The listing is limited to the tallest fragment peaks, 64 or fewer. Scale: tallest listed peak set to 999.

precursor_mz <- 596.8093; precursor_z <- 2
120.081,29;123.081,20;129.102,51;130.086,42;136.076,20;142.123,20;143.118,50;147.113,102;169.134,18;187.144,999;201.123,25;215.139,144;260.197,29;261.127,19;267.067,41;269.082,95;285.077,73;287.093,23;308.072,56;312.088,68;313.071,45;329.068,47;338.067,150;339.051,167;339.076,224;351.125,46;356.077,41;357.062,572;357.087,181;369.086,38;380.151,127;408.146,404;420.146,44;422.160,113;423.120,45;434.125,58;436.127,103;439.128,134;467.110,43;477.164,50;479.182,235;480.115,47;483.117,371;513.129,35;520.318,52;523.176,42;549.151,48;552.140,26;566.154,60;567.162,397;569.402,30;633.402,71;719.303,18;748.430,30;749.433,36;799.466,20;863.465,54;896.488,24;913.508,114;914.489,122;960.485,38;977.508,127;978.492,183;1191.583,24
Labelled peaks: 147.113 = y1+ +K | 260.197 = y2+ +I | 520.318 = y4+ +M[Oxidation]L | 633.402 = y5+ +I | 748.430 = y6+ +D | 863.465 = y7+ +N[Deamidated] | 978.492 = y8+ +N[Deamidated] | 215.139 = b2+ +TL | 129.102 = y1-H2O+ | 130.086 = y1-NH3+ | 569.402 = y5-CH4SO+ | 914.489 = y8-CH4SO+ | 187.144 = a2+
Candidates:
* TLN[Deamidated]N[Deamidated]DIM[Oxidation]LIK	0.95
Molecular formula: C51H89N11O19S
Theoretical neutral mass: 1191.6057 Da
Error: -1.4 ppm
Precursor neutral mass: 1191.604 Da
Order taken from the database: T1-L2, M7-L8

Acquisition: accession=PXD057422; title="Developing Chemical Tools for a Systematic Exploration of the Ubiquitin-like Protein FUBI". The material is from Homo sapiens. Experimental condition: strain: HEK293T; material: cell lysate pulldown; extract: neutravidin affinity pulldown. Proteins were cut into peptides with trypsin. Instrument for these spectra: Orbitrap Exploris 480. These are deconvoluted peaks, so an ion of higher charge, the precursor included, can appear at its 1+ m/z.